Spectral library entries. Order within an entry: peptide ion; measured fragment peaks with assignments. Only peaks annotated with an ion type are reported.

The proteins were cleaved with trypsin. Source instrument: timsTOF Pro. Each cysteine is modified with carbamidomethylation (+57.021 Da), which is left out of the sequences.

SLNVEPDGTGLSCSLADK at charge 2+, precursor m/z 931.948
(315.167, 245) [b3+]
(343.165, 187) [int. NVE]
(414.237, 425) [b4+]
(515.285, 166) [y5-H2O+]
(533.294, 55) [y5+]
(543.279, 843) [b5+]
(755.358, 52) [b7+]
(766.357, 32) [y15-NH3++]
(893.453, 78) [y8+]
(913.421, 60) [b9+]
(950.464, 298) [y9+]
(970.453, 85) [b10+]
(1083.523, 52) [b11+]
(1108.540, 41) [y11+]
(1223.569, 47) [y12+]
(1302.614, 37) [y13-H2O+]
(1320.619, 537) [y13+]
(1449.662, 307) [y14+]
(1662.773, 227) [y16+]
(1862.892, 1000) [p+]
Confidence: 0.99

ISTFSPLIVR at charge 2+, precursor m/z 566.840
(257.161, 13) [y2-NH3+]
(274.189, 16) [y2+]
(284.160, 50) [b3-H2O+]
(298.177, 35) [int. SPL]
(318.146, 38) [int. STF-H2O]
(324.228, 30) [int. PLI]
(336.157, 24) [int. STF]
(370.243, 15) [y3-NH3+]
(387.276, 46) [y3+]
(411.264, 31) [int. SPLI]
(421.246, 15) [a4+]
(423.189, 22) [int. STFS]
(449.237, 12) [b4+]
(500.357, 109) [y4+]
(501.292, 41) [y9-H2O++]
(580.384, 47) [y5-NH3+]
(597.409, 1000) [y5+]
(633.327, 16) [b6+]
(666.431, 39) [y6-H2O+]
(667.418, 35) [y6-NH3+]
(684.441, 950) [y6+]
(831.510, 603) [y7+]
(914.548, 128) [y8-H2O+]
(932.559, 422) [y8+]
(1001.581, 30) [y9-H2O+]
(1019.592, 581) [y9+]
Confidence: 0.99

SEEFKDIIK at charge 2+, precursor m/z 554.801
(346.125, 246) [b3+]
(373.283, 120) [y3+]
(488.308, 85) [y4+]
(502.765, 35) [y8-NH3++]
(504.284, 44) [int. FKDI]
(520.244, 242) [int. EFKD]
(545.793, 122) [p-H2O++]
(616.405, 236) [y5+]
(718.309, 62) [b6-H2O+]
(736.319, 525) [b6+]
(763.473, 368) [y6+]
(849.397, 382) [b7+]
(874.507, 373) [y7-H2O+]
(892.517, 327) [y7+]
(962.488, 81) [b8+]
(1003.550, 93) [y8-H2O+]
(1021.562, 128) [y8+]
(1108.592, 1000) [p+]
Confidence: 0.99

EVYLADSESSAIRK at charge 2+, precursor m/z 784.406
(392.184, 16) [b3+]
(558.295, 16) [b5-H2O+]
(574.361, 10) [y5+]
(576.304, 13) [b5+]
(661.399, 37) [y6+]
(790.449, 18) [y7+]
(877.476, 34) [y8+]
(992.501, 65) [y9+]
(1063.544, 42) [y10+]
(1176.627, 43) [y11+]
(1339.697, 82) [y12+]
(1567.802, 1000) [p+]
Confidence: 0.99

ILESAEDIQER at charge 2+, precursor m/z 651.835
(227.179, 48) [b2+]
(330.167, 111) [int. LES]
(545.306, 268) [y4+]
(660.333, 199) [y5+]
(771.363, 68) [y6-H2O+]
(789.375, 350) [y6+]
(860.415, 451) [y7+]
(947.447, 1000) [y8+]
(1076.492, 609) [y9+]
Confidence: 0.99